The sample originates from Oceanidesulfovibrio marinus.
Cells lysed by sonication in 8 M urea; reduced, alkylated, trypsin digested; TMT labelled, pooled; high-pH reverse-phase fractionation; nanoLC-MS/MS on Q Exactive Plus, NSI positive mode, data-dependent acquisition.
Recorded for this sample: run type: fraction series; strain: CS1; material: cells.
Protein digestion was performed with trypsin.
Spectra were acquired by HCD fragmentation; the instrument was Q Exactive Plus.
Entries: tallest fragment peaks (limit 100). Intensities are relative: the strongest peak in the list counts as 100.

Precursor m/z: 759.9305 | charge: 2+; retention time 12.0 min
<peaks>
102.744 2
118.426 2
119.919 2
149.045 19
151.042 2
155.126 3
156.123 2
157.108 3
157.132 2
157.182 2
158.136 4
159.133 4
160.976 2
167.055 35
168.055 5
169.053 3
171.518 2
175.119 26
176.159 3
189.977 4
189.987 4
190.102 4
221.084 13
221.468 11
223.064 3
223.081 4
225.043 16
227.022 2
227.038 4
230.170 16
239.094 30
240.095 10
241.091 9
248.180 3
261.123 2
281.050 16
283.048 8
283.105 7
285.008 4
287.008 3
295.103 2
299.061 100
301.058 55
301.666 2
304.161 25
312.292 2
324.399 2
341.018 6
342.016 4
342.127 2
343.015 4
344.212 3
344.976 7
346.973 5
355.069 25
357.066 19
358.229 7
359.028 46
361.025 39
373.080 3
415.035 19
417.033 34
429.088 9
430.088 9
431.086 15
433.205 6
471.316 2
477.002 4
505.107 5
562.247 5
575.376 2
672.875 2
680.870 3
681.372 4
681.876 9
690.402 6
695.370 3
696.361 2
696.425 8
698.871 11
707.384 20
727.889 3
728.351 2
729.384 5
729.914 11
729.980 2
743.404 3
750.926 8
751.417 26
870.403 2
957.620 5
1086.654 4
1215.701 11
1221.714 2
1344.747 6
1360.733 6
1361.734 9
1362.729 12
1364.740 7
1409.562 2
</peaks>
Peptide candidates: {"(tmt)-QIK(tmt)EEEER": "good"}
Modified residues: a TMT 6/10/11-plex tag on the N-terminus and a TMT 6/10/11-plex tag on K3
Molecular formula: C59[13C]8H113N15[15N]2O22
Error: +0.6 ppm
Share of listed intensity explained: 16%
Cleavages seen: 6 of 7
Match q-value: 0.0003
Source protein: Small ribosomal subunit protein bS1 (DQK91_03295, A0A6P1ZKT8)
Location: 537-544
Measured neutral mass: 1517.846 Da
Order not fixed by the main ion series: K3-E4
Ion assignments: y1 175.119 | y2 304.161 | y3 433.205 | y4 562.247 | b1 358.229 | b2 471.316 | b4 957.620 | b5 1086.654 | b6 1215.701 | b7 1344.747 | b7^2 672.875 | y1-H2O 157.108 | precursor-H2O^2 750.926 | precursor-NH3^2 751.417 | cleaved tag 230.170